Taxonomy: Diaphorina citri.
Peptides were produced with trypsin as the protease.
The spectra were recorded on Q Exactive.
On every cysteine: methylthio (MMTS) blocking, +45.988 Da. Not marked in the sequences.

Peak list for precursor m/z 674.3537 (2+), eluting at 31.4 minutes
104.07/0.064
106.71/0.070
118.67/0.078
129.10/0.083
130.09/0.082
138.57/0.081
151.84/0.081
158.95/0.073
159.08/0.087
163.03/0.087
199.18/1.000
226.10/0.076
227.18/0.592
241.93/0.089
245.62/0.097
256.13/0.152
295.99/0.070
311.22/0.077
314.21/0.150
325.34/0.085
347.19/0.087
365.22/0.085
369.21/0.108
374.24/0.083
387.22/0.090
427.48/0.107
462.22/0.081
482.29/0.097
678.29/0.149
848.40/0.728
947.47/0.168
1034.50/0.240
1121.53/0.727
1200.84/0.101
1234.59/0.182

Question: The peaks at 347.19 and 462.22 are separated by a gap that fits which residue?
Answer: The residue mass of aspartate (D) is 115.03, which matches the gap of 115.03.

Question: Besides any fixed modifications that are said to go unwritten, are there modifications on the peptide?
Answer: No modifications to list.

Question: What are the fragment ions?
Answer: y3 347.19, y4 462.22, y6 678.29, y8 848.40, y9 947.47, y10 1034.50, y11 1121.53, b2 227.18, b3 314.21, y1-H2O 129.10, y1-NH3 130.09, b5-H2O 482.29, a2 199.18

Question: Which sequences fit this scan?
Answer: ILSSVGIESDAEK (confidence 99%)

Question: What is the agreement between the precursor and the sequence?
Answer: Computed m/z 674.3537, giving -0.1 ppm error.

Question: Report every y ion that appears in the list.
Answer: y3, y4, y6, y8, y9, y10 and y11.